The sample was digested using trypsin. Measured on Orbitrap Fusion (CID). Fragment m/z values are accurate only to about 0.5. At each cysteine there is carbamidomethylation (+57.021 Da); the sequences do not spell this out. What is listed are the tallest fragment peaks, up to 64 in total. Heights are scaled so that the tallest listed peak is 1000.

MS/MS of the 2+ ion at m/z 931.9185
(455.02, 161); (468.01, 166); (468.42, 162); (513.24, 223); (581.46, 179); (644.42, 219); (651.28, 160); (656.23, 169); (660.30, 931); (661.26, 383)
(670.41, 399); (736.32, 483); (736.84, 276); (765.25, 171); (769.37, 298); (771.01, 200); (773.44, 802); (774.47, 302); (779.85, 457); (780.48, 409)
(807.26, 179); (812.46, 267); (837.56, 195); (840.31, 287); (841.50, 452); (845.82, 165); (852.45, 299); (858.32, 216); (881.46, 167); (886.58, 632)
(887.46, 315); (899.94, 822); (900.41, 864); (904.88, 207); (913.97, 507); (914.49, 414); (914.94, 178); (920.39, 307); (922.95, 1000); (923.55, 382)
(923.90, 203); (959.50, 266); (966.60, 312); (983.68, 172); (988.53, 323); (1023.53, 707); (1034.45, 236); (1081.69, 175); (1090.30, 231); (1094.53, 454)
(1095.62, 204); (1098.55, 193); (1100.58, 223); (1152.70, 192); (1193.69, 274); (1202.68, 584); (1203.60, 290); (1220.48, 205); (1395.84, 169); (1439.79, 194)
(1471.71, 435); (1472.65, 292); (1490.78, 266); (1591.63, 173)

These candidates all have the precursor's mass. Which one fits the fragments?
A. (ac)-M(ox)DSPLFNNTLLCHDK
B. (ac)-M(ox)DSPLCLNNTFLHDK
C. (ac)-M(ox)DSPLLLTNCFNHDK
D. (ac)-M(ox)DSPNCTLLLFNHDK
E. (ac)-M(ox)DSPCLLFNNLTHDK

The peptide is (ac)-M(ox)DSPNCTLLLFNHDK (D). b and y ions that find a matching peak: 5 for A, 5 for B, 8 for C, 11 for D and 6 for E.

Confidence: 99%
Fragment assignments: 513.24 -> y4, 660.30 -> y5, 773.44 -> y6, 886.58 -> y7, 1100.58 -> y9, 1471.71 -> y12, 736.32 -> y12 2+, 779.85 -> y13 2+, 837.56 -> y14 2+, 1090.30 -> b9, 959.50 -> b8-H2O, 922.95 -> parent-H2O 2+, 661.26 -> y5 iso1, 774.47 -> y6 iso1, 887.46 -> y7 iso1, 1472.65 -> y12 iso1